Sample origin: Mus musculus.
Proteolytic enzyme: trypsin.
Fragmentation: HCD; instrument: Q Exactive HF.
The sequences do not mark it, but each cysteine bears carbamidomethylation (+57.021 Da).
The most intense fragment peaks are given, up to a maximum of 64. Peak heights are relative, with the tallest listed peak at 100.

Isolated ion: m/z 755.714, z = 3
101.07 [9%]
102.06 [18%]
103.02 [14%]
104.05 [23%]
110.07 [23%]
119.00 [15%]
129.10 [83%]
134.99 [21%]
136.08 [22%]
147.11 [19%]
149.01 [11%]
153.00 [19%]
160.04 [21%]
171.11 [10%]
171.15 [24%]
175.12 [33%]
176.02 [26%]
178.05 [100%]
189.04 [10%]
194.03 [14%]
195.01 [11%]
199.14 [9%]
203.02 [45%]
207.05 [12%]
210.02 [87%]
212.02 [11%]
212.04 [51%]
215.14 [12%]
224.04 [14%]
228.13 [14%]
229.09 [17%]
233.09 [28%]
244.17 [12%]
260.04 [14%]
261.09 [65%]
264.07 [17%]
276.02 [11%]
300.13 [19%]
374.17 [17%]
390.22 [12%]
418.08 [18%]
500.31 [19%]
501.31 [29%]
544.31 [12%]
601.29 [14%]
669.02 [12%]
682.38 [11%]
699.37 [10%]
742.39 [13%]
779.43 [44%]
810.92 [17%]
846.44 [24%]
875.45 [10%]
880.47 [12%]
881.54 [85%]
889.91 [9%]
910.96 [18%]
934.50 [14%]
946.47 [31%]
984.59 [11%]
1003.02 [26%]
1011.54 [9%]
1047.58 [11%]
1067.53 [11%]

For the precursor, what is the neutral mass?
The neutral mass is 2264.120 Da, from (m/z − 1.00728) × 3.

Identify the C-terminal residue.
Arginine (R)

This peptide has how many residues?
19 residues long.

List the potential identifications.
1) MELAEAHSARDELLHQMKR (99%)

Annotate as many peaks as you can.
  175.12 y1+
  699.37 y5+
  742.39 y12++
  810.92 y13++
  846.44 y14++
  910.96 y15++
  946.47 y16++
  1003.02 y17++
  669.02 y17+++
  1067.53 y18++
  261.09 b2+
  374.17 b3+
  233.09 a2+
  101.07 imm. Q
  102.06 imm. E
  104.05 imm. M
  110.07 imm. H